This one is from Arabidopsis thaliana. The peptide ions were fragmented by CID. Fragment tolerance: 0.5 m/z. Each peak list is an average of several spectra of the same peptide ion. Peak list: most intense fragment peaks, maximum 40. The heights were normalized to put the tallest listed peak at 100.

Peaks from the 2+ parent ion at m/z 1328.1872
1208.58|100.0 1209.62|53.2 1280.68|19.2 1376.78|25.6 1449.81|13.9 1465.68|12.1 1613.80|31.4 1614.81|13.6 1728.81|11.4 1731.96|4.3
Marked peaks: y7+ (1208.58); y9+ +WA (1465.68); b10+ (1376.78); y7+ 13C (1209.62)
Call: [+304.2054]-ATGPVVVDFWAPWC[+57.0215]GPC[+57.0215]K[+304.2054], about even